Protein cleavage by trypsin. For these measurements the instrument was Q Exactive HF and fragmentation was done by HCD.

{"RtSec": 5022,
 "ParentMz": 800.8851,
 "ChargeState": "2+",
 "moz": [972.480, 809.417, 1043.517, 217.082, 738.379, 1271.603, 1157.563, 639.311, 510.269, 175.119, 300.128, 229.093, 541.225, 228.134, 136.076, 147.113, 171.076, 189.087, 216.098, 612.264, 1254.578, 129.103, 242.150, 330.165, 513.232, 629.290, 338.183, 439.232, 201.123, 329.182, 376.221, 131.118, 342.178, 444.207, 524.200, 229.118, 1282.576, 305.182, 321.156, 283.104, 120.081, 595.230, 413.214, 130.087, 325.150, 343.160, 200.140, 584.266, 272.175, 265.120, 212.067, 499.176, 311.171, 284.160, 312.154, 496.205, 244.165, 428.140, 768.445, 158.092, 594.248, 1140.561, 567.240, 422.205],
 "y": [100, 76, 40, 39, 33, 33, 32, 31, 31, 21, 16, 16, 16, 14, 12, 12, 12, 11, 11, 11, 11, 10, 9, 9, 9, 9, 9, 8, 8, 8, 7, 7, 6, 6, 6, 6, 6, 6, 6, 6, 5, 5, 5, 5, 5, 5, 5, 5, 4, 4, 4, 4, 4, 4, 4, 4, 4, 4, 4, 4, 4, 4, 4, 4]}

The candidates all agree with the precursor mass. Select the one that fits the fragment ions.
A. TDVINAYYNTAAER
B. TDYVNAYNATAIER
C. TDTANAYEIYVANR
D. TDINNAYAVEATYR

Candidate D.

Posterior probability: 99%
Fragment assignments:
  972.48 y8
  809.42 y7
  1043.52 y9
  217.08 b2
  738.38 y6
  1271.60 y11
  1157.56 y10
  639.31 y5
  510.27 y4
  175.12 y1
  300.13 int(NNA)
  229.09 int(NN)
  541.23 b5-NH3
  228.13 int(IN)
  136.08 Imm-Y
  189.09 a2
  612.26 b6-NH3
  1254.58 y11-NH3
  330.17 b3
  629.29 b6
  338.18 y2
  439.23 y3
  201.12 int(DI-CO)
  342.18 int(INN)
  444.21 b4
  229.12 int(DI)
  321.16 y2-NH3
  413.21 int(INNA)
  343.16 int(DIN)
  200.14 int(IN-CO)
  265.12 int(TY)
  312.15 b3-H2O
  158.09 y1-NH3
  422.21 y3-NH3